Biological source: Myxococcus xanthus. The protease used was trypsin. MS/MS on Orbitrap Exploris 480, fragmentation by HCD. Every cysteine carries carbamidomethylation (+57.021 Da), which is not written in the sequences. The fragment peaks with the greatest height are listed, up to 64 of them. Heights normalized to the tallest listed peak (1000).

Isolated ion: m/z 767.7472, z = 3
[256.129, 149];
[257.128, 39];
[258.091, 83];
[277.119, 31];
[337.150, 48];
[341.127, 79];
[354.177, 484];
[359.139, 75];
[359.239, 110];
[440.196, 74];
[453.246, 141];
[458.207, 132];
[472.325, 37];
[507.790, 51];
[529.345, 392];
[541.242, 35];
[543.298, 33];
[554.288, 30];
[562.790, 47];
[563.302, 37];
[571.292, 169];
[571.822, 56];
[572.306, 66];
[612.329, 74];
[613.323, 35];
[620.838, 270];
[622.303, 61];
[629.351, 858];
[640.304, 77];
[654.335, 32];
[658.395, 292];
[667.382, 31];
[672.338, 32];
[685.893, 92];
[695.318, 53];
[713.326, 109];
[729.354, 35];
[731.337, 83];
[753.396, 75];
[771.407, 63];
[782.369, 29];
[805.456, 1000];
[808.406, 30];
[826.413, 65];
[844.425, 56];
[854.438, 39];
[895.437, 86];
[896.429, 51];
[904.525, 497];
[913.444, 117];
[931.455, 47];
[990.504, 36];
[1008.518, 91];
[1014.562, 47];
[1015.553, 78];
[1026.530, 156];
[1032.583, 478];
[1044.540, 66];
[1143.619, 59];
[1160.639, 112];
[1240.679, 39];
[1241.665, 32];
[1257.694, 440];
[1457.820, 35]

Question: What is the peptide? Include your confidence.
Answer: ATTPCTVLSLPQQVFEGLIAR
Confidence: 99%

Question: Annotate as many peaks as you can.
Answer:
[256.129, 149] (b3-H2O+);
[257.128, 39] (?);
[258.091, 83] (int PC);
[277.119, 31] (int FE);
[337.150, 48] (?);
[341.127, 79] (int TPC-H2O);
[354.177, 484] (int PQQ);
[359.139, 75] (int TPC);
[359.239, 110] (y3+);
[440.196, 74] (?);
[453.246, 141] (int PQQV);
[458.207, 132] (int PCTV);
[472.325, 37] (y4+);
[507.790, 51] (y9-H2O++);
[529.345, 392] (y5+);
[541.242, 35] (?);
[543.298, 33] (?);
[554.288, 30] (?);
[562.790, 47] (?);
[563.302, 37] (?);
[571.292, 169] (int PCTVL);
[571.822, 56] (y10-H2O++);
[572.306, 66] (y10-NH3++);
[612.329, 74] (?);
[613.323, 35] (?);
[620.838, 270] (y11-NH3++);
[622.303, 61] (?);
[629.351, 858] (y11++);
[640.304, 77] (?);
[654.335, 32] (?);
[658.395, 292] (y6+);
[667.382, 31] (?);
[672.338, 32] (?);
[685.893, 92] (y12++);
[695.318, 53] (?);
[713.326, 109] (b7-H2O+);
[729.354, 35] (int PQQVFE);
[731.337, 83] (b7+);
[753.396, 75] (?);
[771.407, 63] (?);
[782.369, 29] (?);
[805.456, 1000] (y7+);
[808.406, 30] (?);
[826.413, 65] (b8-H2O+);
[844.425, 56] (b8+);
[854.438, 39] (?);
[895.437, 86] (?);
[896.429, 51] (?);
[904.525, 497] (y8+);
[913.444, 117] (b9-H2O+);
[931.455, 47] (b9+);
[990.504, 36] (?);
[1008.518, 91] (?);
[1014.562, 47] (?);
[1015.553, 78] (y9-NH3+);
[1026.530, 156] (b10-H2O+);
[1032.583, 478] (y9+);
[1044.540, 66] (b10+);
[1143.619, 59] (y10-NH3+);
[1160.639, 112] (y10+);
[1240.679, 39] (y11-NH3+);
[1241.665, 32] (?);
[1257.694, 440] (y11+);
[1457.820, 35] (y13+)